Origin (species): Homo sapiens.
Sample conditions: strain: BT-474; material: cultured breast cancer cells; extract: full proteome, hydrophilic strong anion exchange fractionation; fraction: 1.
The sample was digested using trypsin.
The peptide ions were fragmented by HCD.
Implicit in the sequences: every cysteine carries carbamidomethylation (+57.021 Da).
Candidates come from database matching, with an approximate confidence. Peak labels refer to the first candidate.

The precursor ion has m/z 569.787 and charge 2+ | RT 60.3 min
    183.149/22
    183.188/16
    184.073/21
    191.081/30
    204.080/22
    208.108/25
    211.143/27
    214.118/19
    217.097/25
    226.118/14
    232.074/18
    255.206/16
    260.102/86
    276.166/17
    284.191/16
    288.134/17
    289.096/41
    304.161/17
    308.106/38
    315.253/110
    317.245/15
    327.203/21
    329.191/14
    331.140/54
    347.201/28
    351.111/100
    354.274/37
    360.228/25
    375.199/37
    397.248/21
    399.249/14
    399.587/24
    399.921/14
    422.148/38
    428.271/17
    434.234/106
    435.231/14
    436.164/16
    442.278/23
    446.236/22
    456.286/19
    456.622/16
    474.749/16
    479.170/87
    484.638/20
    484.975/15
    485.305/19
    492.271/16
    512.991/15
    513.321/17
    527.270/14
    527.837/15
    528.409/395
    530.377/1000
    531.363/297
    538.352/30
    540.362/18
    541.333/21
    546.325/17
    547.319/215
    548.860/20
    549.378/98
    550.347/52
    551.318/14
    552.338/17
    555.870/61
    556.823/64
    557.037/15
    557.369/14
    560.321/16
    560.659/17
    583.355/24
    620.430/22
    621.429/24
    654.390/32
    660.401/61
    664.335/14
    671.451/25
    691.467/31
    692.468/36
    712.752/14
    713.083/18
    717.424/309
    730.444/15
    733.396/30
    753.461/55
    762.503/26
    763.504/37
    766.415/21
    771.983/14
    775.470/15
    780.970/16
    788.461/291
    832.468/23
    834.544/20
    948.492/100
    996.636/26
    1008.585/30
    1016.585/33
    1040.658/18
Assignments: 347.201: y3 | 434.234: y4 | 547.319: y5 | 660.401: y6 | 717.424: y7 | 788.461: y8 | 948.492: y9 | 474.749: y9^2+ | 191.081: b1 | 351.111: b2 | 422.148: b3 | 479.170: b4 | 329.191: y3-H2O | 289.096: internal CAG
Likeliest peptide: [Carbamyl]-FCAGILSTAR - confident, 99%
Mods: carbamylation on the N-terminus
Calculated monoisotopic mass: 1137.5601 Da
Intensity explained: 27%
Bond coverage: 7 of 9
Taxon: Homo sapiens
Measured neutral mass: 1137.559 Da
Order taken from the database: T8-R10